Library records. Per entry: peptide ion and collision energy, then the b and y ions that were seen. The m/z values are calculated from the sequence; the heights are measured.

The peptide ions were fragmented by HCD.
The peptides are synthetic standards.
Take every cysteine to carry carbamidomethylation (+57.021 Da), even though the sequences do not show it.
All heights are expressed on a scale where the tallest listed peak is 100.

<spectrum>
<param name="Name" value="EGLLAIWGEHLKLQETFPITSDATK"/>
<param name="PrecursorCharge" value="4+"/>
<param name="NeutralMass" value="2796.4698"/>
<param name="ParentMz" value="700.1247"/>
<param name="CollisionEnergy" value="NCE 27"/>
<peaks>
  <p mz="147.113" y="11" assignment="y1"/>
  <p mz="187.071" y="10" assignment="b2"/>
  <p mz="248.160" y="3" assignment="y2"/>
  <p mz="300.155" y="15" assignment="b3"/>
  <p mz="311.656" y="3" assignment="y6^2"/>
  <p mz="319.198" y="5" assignment="y3"/>
  <p mz="416.724" y="87" assignment="y8^2"/>
  <p mz="484.277" y="3" assignment="b5"/>
  <p mz="490.258" y="9" assignment="y9^2"/>
  <p mz="521.257" y="7" assignment="y5"/>
  <p mz="610.327" y="3" assignment="b11^2"/>
  <p mz="610.332" y="3" assignment="y16^3"/>
  <p mz="622.304" y="56" assignment="y6"/>
  <p mz="669.333" y="4" assignment="y12^2"/>
  <p mz="672.353" y="9" assignment="y18^3"/>
  <p mz="734.379" y="29" assignment="y19^3"/>
  <p mz="735.388" y="28" assignment="y7"/>
  <p mz="772.074" y="34" assignment="y20^3"/>
  <p mz="795.753" y="70" assignment="y21^3"/>
  <p mz="832.441" y="100" assignment="y8"/>
  <p mz="833.448" y="70" assignment="y22^3"/>
  <p mz="846.464" y="5" assignment="y15^2"/>
  <p mz="871.143" y="4" assignment="y23^3"/>
  <p mz="890.150" y="4" assignment="y24^3"/>
  <p mz="909.991" y="3" assignment="b16^2"/>
  <p mz="914.994" y="7" assignment="y16^2"/>
  <p mz="979.509" y="9" assignment="y9"/>
  <p mz="979.515" y="9" assignment="y17^2"/>
  <p mz="1008.026" y="13" assignment="y18^2"/>
  <p mz="1080.557" y="6" assignment="y10"/>
  <p mz="1101.066" y="8" assignment="y19^2"/>
  <p mz="1209.600" y="3" assignment="y11"/>
</peaks>
</spectrum>

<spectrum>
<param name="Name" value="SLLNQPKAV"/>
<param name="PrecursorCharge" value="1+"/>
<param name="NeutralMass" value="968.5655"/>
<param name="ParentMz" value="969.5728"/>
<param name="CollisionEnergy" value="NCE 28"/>
<peaks>
  <p mz="201.123" y="8" assignment="b2"/>
  <p mz="314.207" y="9" assignment="b3"/>
  <p mz="317.218" y="6" assignment="y3"/>
  <p mz="414.271" y="100" assignment="y4"/>
  <p mz="428.250" y="15" assignment="b4"/>
  <p mz="542.330" y="6" assignment="y5"/>
  <p mz="556.309" y="32" assignment="b5"/>
  <p mz="653.362" y="4" assignment="b6"/>
  <p mz="656.373" y="15" assignment="y6"/>
  <p mz="769.457" y="9" assignment="y7"/>
  <p mz="781.457" y="9" assignment="b7"/>
  <p mz="852.494" y="41" assignment="b8"/>
</peaks>
</spectrum>

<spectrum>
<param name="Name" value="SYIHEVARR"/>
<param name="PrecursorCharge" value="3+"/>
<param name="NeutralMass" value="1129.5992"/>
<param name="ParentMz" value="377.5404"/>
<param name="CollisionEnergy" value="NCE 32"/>
<peaks>
  <p mz="175.119" y="25" assignment="y1"/>
  <p mz="201.632" y="1" assignment="y3^2"/>
  <p mz="251.103" y="9" assignment="b2"/>
  <p mz="315.688" y="11" assignment="y5^2"/>
  <p mz="331.220" y="1" assignment="y2"/>
  <p mz="384.217" y="100" assignment="y6^2"/>
  <p mz="402.257" y="3" assignment="y3"/>
  <p mz="440.759" y="74" assignment="y7^2"/>
  <p mz="501.326" y="9" assignment="y4"/>
  <p mz="522.291" y="12" assignment="y8^2"/>
  <p mz="630.368" y="12" assignment="y5"/>
  <p mz="767.427" y="2" assignment="y6"/>
</peaks>
</spectrum>

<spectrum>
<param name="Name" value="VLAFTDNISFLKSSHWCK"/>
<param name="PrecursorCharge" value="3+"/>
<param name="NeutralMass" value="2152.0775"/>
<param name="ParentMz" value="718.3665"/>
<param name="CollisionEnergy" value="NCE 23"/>
<peaks>
  <p mz="147.113" y="3" assignment="y1"/>
  <p mz="213.160" y="24" assignment="b2"/>
  <p mz="284.197" y="8" assignment="b3"/>
  <p mz="753.880" y="2" assignment="y12^2"/>
  <p mz="761.383" y="2" assignment="b7"/>
  <p mz="804.346" y="1" assignment="y6"/>
  <p mz="811.393" y="6" assignment="y13^2"/>
  <p mz="861.917" y="23" assignment="y14^2"/>
  <p mz="923.978" y="1" assignment="b16^2"/>
  <p mz="932.441" y="3" assignment="y7"/>
  <p mz="935.451" y="30" assignment="y15^2"/>
  <p mz="961.499" y="2" assignment="b9"/>
  <p mz="970.970" y="100" assignment="y16^2"/>
  <p mz="1027.512" y="10" assignment="y17^2"/>
  <p mz="1192.593" y="1" assignment="y9"/>
</peaks>
</spectrum>

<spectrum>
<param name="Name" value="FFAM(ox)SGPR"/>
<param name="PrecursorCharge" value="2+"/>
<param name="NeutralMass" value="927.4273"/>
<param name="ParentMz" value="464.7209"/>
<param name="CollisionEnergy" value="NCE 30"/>
<peaks>
  <p mz="175.119" y="3" assignment="y1"/>
  <p mz="272.172" y="2" assignment="y2"/>
  <p mz="282.134" y="3" assignment="y5^2"/>
  <p mz="295.144" y="27" assignment="b2"/>
  <p mz="317.652" y="5" assignment="y6^2"/>
  <p mz="329.193" y="8" assignment="y3"/>
  <p mz="366.181" y="6" assignment="b3"/>
  <p mz="391.187" y="10" assignment="y7^2"/>
  <p mz="416.225" y="27" assignment="y4"/>
  <p mz="563.261" y="24" assignment="y5"/>
  <p mz="634.298" y="100" assignment="y6"/>
  <p mz="781.366" y="25" assignment="y7"/>
</peaks>
</spectrum>

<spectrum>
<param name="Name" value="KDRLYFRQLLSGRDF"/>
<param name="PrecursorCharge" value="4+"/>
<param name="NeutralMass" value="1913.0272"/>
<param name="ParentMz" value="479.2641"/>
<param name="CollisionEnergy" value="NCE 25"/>
<peaks>
  <p mz="166.086" y="22" assignment="y1"/>
  <p mz="291.138" y="8" assignment="y5^2"/>
  <p mz="347.680" y="2" assignment="y6^2"/>
  <p mz="364.537" y="6" assignment="y9^3"/>
  <p mz="369.873" y="3" assignment="b8^3"/>
  <p mz="407.568" y="16" assignment="b9^3"/>
  <p mz="412.227" y="2" assignment="b6^2"/>
  <p mz="445.263" y="12" assignment="b10^3"/>
  <p mz="474.273" y="7" assignment="b11^3"/>
  <p mz="494.236" y="19" assignment="y4"/>
  <p mz="546.301" y="12" assignment="y9^2"/>
  <p mz="554.307" y="4" assignment="b8^2"/>
  <p mz="557.642" y="5" assignment="y13^3"/>
  <p mz="581.268" y="100" assignment="y5"/>
  <p mz="595.985" y="83" assignment="y14^3"/>
  <p mz="610.849" y="19" assignment="b9^2"/>
  <p mz="619.836" y="7" assignment="y10^2"/>
  <p mz="667.391" y="6" assignment="b10^2"/>
  <p mz="694.352" y="9" assignment="y6"/>
  <p mz="701.367" y="3" assignment="y11^2"/>
</peaks>
</spectrum>

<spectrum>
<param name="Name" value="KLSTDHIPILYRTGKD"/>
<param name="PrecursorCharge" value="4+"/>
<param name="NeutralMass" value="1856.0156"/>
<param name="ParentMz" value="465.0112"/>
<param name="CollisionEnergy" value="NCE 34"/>
<peaks>
  <p mz="134.045" y="27" assignment="y1"/>
  <p mz="242.186" y="5" assignment="b2"/>
  <p mz="247.129" y="2" assignment="y6^3"/>
  <p mz="262.140" y="8" assignment="y2"/>
  <p mz="329.218" y="2" assignment="b3"/>
  <p mz="341.680" y="64" assignment="b6^2"/>
  <p mz="354.870" y="30" assignment="y9^3"/>
  <p mz="370.190" y="3" assignment="y6^2"/>
  <p mz="392.564" y="1" assignment="y10^3"/>
  <p mz="398.222" y="5" assignment="b7^2"/>
  <p mz="420.209" y="5" assignment="y4"/>
  <p mz="426.732" y="15" assignment="y7^2"/>
  <p mz="430.266" y="1" assignment="b4"/>
  <p mz="438.251" y="4" assignment="y11^3"/>
  <p mz="446.748" y="3" assignment="b8^2"/>
  <p mz="476.593" y="2" assignment="y12^3"/>
  <p mz="483.274" y="16" assignment="y8^2"/>
  <p mz="503.290" y="2" assignment="b9^2"/>
  <p mz="510.275" y="4" assignment="y13^3"/>
  <p mz="531.801" y="100" assignment="y9^2"/>
  <p mz="539.286" y="14" assignment="y14^3"/>
  <p mz="545.293" y="34" assignment="b5"/>
  <p mz="576.310" y="9" assignment="y5"/>
  <p mz="576.981" y="6" assignment="y15^3"/>
  <p mz="588.343" y="4" assignment="y10^2"/>
  <p mz="682.352" y="69" assignment="b6"/>
  <p mz="714.386" y="1" assignment="y12^2"/>
  <p mz="719.414" y="20" assignment="b12^2"/>
  <p mz="739.373" y="32" assignment="y6"/>
  <p mz="795.436" y="4" assignment="b7"/>
  <p mz="808.426" y="2" assignment="y14^2"/>
  <p mz="852.457" y="68" assignment="y7"/>
  <p mz="965.541" y="16" assignment="y8"/>
  <p mz="1062.594" y="8" assignment="y9"/>
</peaks>
</spectrum>

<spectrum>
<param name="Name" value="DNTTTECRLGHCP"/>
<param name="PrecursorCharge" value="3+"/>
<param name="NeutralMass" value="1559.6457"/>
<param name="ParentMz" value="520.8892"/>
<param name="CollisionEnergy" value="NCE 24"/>
<peaks>
  <p mz="116.071" y="48" assignment="y1"/>
  <p mz="230.077" y="39" assignment="b2"/>
  <p mz="276.101" y="13" assignment="y2"/>
  <p mz="331.125" y="10" assignment="b3"/>
  <p mz="370.187" y="5" assignment="y6^2"/>
  <p mz="450.202" y="16" assignment="y7^2"/>
  <p mz="514.724" y="22" assignment="y8^2"/>
  <p mz="565.247" y="75" assignment="y9^2"/>
  <p mz="615.771" y="74" assignment="y10^2"/>
  <p mz="666.295" y="100" assignment="y11^2"/>
  <p mz="723.298" y="7" assignment="b12^2"/>
  <p mz="723.317" y="7" assignment="y12^2"/>
</peaks>
</spectrum>

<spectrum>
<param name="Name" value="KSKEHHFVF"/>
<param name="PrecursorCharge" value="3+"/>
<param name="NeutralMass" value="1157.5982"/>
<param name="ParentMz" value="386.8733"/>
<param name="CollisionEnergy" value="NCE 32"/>
<peaks>
  <p mz="166.086" y="100" assignment="y1"/>
  <p mz="265.155" y="5" assignment="y2"/>
  <p mz="374.198" y="16" assignment="b6^2"/>
  <p mz="447.733" y="27" assignment="b7^2"/>
  <p mz="497.267" y="6" assignment="b8^2"/>
  <p mz="610.331" y="6" assignment="b5"/>
  <p mz="747.390" y="5" assignment="b6"/>
  <p mz="894.458" y="2" assignment="b7"/>
</peaks>
</spectrum>

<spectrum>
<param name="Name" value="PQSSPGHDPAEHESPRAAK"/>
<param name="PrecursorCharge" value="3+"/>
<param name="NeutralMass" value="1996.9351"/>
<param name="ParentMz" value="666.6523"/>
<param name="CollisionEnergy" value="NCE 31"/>
<peaks>
  <p mz="226.119" y="43" assignment="b2"/>
  <p mz="313.151" y="10" assignment="b3"/>
  <p mz="400.183" y="10" assignment="b4"/>
  <p mz="403.675" y="8" assignment="b8^2"/>
  <p mz="448.241" y="12" assignment="y8^2"/>
  <p mz="512.762" y="4" assignment="y9^2"/>
  <p mz="542.341" y="4" assignment="y5"/>
  <p mz="596.807" y="100" assignment="y11^2"/>
  <p mz="620.771" y="3" assignment="b12^2"/>
  <p mz="629.373" y="19" assignment="y6"/>
  <p mz="654.321" y="8" assignment="y12^2"/>
  <p mz="685.292" y="9" assignment="b13^2"/>
  <p mz="751.361" y="4" assignment="y14^2"/>
  <p mz="758.416" y="16" assignment="y7"/>
  <p mz="799.887" y="56" assignment="y15^2"/>
  <p mz="806.343" y="39" assignment="b8"/>
  <p mz="843.403" y="17" assignment="y16^2"/>
  <p mz="886.919" y="85" assignment="y17^2"/>
  <p mz="895.474" y="12" assignment="y8"/>
  <p mz="950.948" y="10" assignment="y18^2"/>
  <p mz="1024.517" y="3" assignment="y9"/>
  <p mz="1103.475" y="4" assignment="b11"/>
  <p mz="1192.607" y="19" assignment="y11"/>
</peaks>
</spectrum>

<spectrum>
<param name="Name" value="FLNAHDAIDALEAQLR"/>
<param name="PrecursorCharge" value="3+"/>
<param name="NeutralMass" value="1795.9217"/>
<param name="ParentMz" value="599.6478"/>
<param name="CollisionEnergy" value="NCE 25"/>
<peaks>
  <p mz="175.119" y="7" assignment="y1"/>
  <p mz="208.634" y="1" assignment="y3^2"/>
  <p mz="244.153" y="1" assignment="y4^2"/>
  <p mz="261.160" y="8" assignment="b2"/>
  <p mz="288.203" y="7" assignment="y2"/>
  <p mz="292.153" y="1" assignment="b5^2"/>
  <p mz="308.674" y="3" assignment="y5^2"/>
  <p mz="349.666" y="1" assignment="b6^2"/>
  <p mz="365.216" y="11" assignment="y6^2"/>
  <p mz="375.203" y="1" assignment="b3"/>
  <p mz="385.185" y="2" assignment="b7^2"/>
  <p mz="400.735" y="2" assignment="y7^2"/>
  <p mz="416.262" y="16" assignment="y3"/>
  <p mz="441.727" y="1" assignment="b8^2"/>
  <p mz="458.248" y="1" assignment="y8^2"/>
  <p mz="487.299" y="64" assignment="y4"/>
  <p mz="499.241" y="21" assignment="b9^2"/>
  <p mz="534.759" y="25" assignment="b10^2"/>
  <p mz="583.299" y="2" assignment="b5"/>
  <p mz="591.301" y="6" assignment="b11^2"/>
  <p mz="616.341" y="100" assignment="y5"/>
  <p mz="655.822" y="5" assignment="b12^2"/>
  <p mz="676.352" y="1" assignment="y12^2"/>
  <p mz="691.341" y="1" assignment="b13^2"/>
  <p mz="698.326" y="1" assignment="b6"/>
  <p mz="711.870" y="1" assignment="y13^2"/>
  <p mz="729.425" y="22" assignment="y6"/>
  <p mz="755.370" y="1" assignment="b14^2"/>
  <p mz="768.892" y="8" assignment="y14^2"/>
  <p mz="800.462" y="8" assignment="y7"/>
  <p mz="825.434" y="1" assignment="y15^2"/>
  <p mz="882.447" y="9" assignment="b8"/>
  <p mz="915.489" y="14" assignment="y8"/>
  <p mz="997.474" y="11" assignment="b9"/>
  <p mz="1028.573" y="1" assignment="y9"/>
  <p mz="1068.511" y="40" assignment="b10"/>
  <p mz="1099.611" y="1" assignment="y10"/>
  <p mz="1181.595" y="6" assignment="b11"/>
  <p mz="1214.638" y="1" assignment="y11"/>
  <p mz="1310.638" y="1" assignment="b12"/>
</peaks>
</spectrum>

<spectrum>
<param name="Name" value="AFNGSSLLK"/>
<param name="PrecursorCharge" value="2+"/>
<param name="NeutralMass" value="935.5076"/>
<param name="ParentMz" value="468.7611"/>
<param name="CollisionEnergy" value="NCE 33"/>
<peaks>
  <p mz="147.113" y="15" assignment="y1"/>
  <p mz="219.113" y="30" assignment="b2"/>
  <p mz="260.197" y="20" assignment="y2"/>
  <p mz="333.156" y="2" assignment="b3"/>
  <p mz="359.708" y="1" assignment="y7^2"/>
  <p mz="373.281" y="7" assignment="y3"/>
  <p mz="390.177" y="1" assignment="b4"/>
  <p mz="433.243" y="1" assignment="y8^2"/>
  <p mz="460.313" y="10" assignment="y4"/>
  <p mz="547.345" y="8" assignment="y5"/>
  <p mz="604.366" y="41" assignment="y6"/>
  <p mz="718.409" y="100" assignment="y7"/>
  <p mz="865.478" y="5" assignment="y8"/>
</peaks>
</spectrum>